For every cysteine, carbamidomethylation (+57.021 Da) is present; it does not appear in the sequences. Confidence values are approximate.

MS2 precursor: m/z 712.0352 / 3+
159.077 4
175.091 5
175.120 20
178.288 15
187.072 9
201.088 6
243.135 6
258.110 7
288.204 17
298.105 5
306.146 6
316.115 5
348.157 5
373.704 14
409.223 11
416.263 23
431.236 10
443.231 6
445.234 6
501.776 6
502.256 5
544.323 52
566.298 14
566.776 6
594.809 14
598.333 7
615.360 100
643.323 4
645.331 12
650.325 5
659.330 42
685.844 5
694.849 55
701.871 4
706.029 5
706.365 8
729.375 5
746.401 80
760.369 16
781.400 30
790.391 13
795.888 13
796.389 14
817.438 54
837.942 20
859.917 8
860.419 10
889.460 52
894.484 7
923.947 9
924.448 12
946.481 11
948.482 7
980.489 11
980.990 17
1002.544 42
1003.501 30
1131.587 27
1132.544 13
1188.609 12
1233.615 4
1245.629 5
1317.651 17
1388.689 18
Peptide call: TGFISHFVIEGEAMAQQLR (confident)
Modifications: none; Molecular formula: C95H148N26O28S; Theoretical neutral mass: 2133.0677 Da; Precursor error: +7.5 ppm; Explained intensity: 88%; Taxon: Escherichia coli; Measured neutral mass: 2133.084 Da
Annotated peaks: 159.077 [b2+]; 175.120 [y1+]; 187.072 [EG internal]; 201.088 [EA internal]; 243.135 [IE internal]; 258.110 [GEA internal]; 288.204 [y2+]; 298.105 [EGE-H2O internal]; 306.146 [b3+]; 316.115 [EGE internal]; 373.704 [y6++]; 409.223 [y7++]; 416.263 [y3+]; 445.234 [b8++]; 501.776 [b9++]; 502.256 [y9++]; 544.323 [y4+]; 566.298 [b10++]; 566.776 [y10++]; 594.809 [b11++]; 598.333 [y5-NH3+]; 615.360 [y5+]; 643.323 [b6+]; 650.325 [b12-H2O++]; 659.330 [b12++]; 685.844 [b13-H2O++]; 694.849 [b13++]; 706.029 [precursor-H2O+++]; 706.365 [precursor-H2O+++ M+1]; 729.375 [y6-NH3+]; 746.401 [y6+]; 760.369 [b14++]; 790.391 [b7+]; 795.888 [b15++]; 796.389 [b15++ M+1]; 817.438 [y7+]; 859.917 [b16++]; 860.419 [b16++ M+1]; 889.460 [b8+]; 923.947 [b17++]; 924.448 [b17++ M+1]; 946.481 [y8+]; 980.489 [b18++]; 980.990 [b18++ M+1]; 1002.544 [b9+]; 1003.501 [y9+]; 1131.587 [b10+]; 1132.544 [y10+]; 1188.609 [b11+]; 1245.629 [y11+]; 1317.651 [b12+]; 1388.689 [b13+]

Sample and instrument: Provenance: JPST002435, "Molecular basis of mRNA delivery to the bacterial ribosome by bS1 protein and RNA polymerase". The material is from Escherichia coli. Conditions of this sample: fraction: peptide SEC fraction 8. enzyme=trypsin. Instrument used: Orbitrap Fusion Lumos. Fragmentation used: HCD.